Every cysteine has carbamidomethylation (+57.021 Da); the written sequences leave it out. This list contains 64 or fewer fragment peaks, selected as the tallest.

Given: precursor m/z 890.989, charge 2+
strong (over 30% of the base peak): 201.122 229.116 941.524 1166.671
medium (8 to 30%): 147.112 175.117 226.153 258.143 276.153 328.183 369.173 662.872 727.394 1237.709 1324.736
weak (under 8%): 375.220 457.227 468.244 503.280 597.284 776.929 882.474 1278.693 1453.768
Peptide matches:
1. DLVESAPKPVLEQVEK	very strong
Elemental formula: C79H133N19O27; Explained intensity: 94%; Backbone bonds with an ion: 10 of 15; Observed mass: 1779.963 Da; Residues whose order the peaks leave open: D1-L2, P7-K8, P9-E12
Identified fragments: y1 147.112; a2 201.122; int(PK) 226.153; b2 229.116; y2-H2O 258.143; y2 276.153; b3 328.183; y3 375.220; b4 457.227; y4 503.280; b6-H2O 597.284; y12 2+ 662.872; y13 2+ 727.394; y14 2+ 776.929; parent-NH3 2+ 882.474; y8 941.524; y10 1166.671; y11 1237.709; b12 1278.693; y12 1324.736; y13 1453.768

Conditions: Sample conditions: organism: Homo sapiens; material: dental calculus (archaeological); extract: SP3 protein extraction, trypsin digest. Digestion of the proteins employed trypsin. These spectra were measured on Q Exactive.